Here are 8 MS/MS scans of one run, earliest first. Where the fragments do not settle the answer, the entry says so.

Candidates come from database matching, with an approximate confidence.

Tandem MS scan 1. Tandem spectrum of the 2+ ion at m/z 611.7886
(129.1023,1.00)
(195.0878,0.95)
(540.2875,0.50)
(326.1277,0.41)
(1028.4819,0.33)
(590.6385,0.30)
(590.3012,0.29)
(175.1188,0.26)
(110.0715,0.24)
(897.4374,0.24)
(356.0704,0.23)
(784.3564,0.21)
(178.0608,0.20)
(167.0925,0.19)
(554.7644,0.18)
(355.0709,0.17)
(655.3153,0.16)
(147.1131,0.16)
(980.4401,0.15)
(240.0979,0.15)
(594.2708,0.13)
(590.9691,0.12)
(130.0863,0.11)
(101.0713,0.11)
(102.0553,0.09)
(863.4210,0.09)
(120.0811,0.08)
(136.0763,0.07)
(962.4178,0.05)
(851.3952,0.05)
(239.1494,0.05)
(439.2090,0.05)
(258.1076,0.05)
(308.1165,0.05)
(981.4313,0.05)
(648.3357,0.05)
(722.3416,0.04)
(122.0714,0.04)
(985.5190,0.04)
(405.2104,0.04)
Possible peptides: no peptide assigned

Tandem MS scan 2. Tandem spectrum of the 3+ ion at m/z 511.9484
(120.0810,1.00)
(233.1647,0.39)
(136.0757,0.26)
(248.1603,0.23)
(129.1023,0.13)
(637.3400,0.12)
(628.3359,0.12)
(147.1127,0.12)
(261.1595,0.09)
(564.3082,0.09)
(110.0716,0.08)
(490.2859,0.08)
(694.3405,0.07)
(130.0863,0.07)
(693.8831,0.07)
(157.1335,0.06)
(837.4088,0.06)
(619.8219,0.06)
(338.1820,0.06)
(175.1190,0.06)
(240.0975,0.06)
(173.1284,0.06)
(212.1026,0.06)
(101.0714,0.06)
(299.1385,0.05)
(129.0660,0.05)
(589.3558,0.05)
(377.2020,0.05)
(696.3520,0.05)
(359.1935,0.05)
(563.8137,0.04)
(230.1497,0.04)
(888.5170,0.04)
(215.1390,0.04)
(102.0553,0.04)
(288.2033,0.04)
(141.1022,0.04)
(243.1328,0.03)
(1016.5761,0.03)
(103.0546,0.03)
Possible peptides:
#1 QAAKTEIEKLQM[Oxidation]K - about even
Annotated peaks:
101.0714 → a1
102.0553 → immonium E
129.1023 → y1-H2O
130.0863 → y1-NH3
147.1127 → y1
230.1497 → y2-CH4SO

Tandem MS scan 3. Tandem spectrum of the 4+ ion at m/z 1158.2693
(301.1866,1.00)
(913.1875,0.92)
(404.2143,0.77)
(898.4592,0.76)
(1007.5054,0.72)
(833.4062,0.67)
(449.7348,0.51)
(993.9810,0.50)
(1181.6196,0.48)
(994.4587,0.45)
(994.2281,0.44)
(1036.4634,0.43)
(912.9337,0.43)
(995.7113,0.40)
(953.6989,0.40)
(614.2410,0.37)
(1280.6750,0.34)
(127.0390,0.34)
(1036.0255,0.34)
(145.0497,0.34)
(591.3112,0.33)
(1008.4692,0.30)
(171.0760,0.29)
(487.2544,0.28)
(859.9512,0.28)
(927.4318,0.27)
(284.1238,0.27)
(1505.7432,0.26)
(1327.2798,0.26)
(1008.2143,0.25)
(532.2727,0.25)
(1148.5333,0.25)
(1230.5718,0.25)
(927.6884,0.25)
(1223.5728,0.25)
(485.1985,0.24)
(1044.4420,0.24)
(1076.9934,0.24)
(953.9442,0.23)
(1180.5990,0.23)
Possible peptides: unknown

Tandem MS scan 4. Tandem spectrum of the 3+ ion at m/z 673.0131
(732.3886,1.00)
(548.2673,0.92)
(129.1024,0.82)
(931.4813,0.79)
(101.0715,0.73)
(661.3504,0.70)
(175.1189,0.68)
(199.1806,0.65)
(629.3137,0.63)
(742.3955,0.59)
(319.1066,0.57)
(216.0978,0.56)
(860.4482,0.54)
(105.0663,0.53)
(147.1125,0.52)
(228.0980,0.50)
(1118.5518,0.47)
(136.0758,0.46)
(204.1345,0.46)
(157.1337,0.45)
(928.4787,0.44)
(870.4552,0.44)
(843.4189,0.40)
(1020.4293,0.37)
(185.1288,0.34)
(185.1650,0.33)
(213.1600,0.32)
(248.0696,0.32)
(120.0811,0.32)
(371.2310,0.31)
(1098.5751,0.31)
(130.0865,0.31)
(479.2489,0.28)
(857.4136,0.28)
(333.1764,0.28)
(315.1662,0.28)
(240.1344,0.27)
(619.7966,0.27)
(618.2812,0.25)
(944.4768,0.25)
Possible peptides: unassigned

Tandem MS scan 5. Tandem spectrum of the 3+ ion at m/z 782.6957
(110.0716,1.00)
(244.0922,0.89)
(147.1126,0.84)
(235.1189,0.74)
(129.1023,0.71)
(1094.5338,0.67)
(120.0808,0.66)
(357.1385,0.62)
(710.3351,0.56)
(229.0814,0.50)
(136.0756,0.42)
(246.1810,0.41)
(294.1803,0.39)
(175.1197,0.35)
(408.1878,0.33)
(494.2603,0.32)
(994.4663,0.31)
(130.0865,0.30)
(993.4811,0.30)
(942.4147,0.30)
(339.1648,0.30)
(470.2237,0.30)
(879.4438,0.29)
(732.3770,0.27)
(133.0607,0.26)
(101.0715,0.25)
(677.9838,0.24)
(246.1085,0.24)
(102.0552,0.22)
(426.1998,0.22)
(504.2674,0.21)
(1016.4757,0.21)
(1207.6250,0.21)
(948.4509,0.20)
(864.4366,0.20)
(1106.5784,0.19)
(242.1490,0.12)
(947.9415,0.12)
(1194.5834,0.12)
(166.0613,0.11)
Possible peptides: no confident match

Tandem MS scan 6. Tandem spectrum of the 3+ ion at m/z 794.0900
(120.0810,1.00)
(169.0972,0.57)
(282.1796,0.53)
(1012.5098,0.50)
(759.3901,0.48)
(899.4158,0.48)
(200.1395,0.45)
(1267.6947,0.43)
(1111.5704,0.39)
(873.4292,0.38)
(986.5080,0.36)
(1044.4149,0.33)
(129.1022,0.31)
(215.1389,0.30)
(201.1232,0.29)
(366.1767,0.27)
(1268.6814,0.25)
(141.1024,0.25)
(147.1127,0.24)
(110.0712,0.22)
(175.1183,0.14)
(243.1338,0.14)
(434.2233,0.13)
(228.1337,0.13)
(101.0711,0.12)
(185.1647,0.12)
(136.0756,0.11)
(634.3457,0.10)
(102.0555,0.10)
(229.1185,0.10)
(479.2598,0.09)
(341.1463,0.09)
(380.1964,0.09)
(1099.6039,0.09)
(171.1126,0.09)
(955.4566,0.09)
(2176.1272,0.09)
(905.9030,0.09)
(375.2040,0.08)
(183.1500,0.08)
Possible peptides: no reliable match

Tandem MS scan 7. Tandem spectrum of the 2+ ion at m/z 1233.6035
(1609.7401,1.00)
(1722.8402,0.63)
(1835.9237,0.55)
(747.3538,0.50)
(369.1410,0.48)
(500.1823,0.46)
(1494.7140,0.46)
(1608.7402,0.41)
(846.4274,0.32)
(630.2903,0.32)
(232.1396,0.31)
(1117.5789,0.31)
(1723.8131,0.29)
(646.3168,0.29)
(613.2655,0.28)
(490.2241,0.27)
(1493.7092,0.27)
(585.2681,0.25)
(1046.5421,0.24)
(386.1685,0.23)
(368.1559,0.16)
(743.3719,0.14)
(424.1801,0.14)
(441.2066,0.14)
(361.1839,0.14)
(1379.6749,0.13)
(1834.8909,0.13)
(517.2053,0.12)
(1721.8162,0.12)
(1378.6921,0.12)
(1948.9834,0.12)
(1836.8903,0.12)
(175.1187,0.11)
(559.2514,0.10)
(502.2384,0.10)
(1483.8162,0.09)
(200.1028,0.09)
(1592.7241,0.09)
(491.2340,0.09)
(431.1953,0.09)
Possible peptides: none found

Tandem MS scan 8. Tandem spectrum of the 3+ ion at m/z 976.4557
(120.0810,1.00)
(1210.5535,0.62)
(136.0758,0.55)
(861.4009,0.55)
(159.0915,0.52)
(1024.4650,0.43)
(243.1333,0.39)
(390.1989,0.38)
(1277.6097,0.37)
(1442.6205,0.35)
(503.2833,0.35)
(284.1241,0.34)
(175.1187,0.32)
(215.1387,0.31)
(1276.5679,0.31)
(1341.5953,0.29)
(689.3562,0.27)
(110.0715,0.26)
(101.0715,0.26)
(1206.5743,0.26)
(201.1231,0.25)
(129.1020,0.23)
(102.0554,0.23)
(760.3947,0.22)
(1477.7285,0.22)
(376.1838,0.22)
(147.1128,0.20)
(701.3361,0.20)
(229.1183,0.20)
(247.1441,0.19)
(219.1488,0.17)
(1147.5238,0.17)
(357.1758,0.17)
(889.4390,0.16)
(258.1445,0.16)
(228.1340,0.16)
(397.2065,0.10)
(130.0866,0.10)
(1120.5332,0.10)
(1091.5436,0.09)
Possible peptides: no peptide assigned

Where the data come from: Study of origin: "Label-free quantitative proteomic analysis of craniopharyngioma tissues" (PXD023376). The biological source of the sample is Homo sapiens. Frozen tumor tissue digested with trypsin; label-free nanoLC-MS/MS on Ultimate 3000 RSLC with EASY-Spray C18 50 cm column coupled to Q Exactive Plus, data-dependent top-15 HCD acquisition. Conditions of this sample: material: tumor tissue; clinical group: adamantinomatous craniopharyngioma. Protease used: trypsin. Precursors were fragmented using HCD; instrument: Q Exactive Plus.